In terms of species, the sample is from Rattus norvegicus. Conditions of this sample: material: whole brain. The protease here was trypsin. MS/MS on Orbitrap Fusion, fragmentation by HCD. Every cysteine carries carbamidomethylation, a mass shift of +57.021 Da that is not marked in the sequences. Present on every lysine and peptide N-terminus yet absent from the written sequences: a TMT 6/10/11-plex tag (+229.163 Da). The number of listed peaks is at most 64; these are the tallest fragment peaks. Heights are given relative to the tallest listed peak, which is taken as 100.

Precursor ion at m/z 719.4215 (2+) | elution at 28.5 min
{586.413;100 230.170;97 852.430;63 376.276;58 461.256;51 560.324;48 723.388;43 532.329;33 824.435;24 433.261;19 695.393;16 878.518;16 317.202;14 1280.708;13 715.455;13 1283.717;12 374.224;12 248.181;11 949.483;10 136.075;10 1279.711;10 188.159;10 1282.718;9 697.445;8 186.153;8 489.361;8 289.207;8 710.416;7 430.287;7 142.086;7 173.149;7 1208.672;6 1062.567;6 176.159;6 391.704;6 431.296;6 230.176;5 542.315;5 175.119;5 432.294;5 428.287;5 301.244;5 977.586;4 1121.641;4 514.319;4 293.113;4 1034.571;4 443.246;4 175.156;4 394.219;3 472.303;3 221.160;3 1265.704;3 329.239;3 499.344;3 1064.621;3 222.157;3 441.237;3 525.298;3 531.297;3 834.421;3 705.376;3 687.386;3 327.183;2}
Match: SGSVYEPLK, secure, 99%
Molecular formula: C60[13C]8H110N12[15N]2O19
Explained intensity: 79%
Backbone bonds with an ion: 8 of 8
Precursor neutral mass: 1436.828 Da
Order not shown by the fragments: none
Fragment assignments: 586.413 -> y3; 230.170 -> whole tag; 852.430 -> b6; 376.276 -> y1; 461.256 -> b3; 560.324 -> b4; 723.388 -> b5; 532.329 -> a4; 824.435 -> a6; 433.261 -> a3; 695.393 -> a5; 878.518 -> y5; 317.202 -> b1; 715.455 -> y4; 374.224 -> b2; 949.483 -> b7; 136.075 -> Y immonium; 697.445 -> y4-18; 489.361 -> y2; 289.207 -> a1; 710.416 -> precursor-18(2+); 1062.567 -> b8; 542.315 -> b4-18; 977.586 -> y6; 1121.641 -> y8; 293.113 -> internal-YE; 1034.571 -> a8; 443.246 -> b3-18; 1064.621 -> y7; 834.421 -> b6-18; 705.376 -> b5-18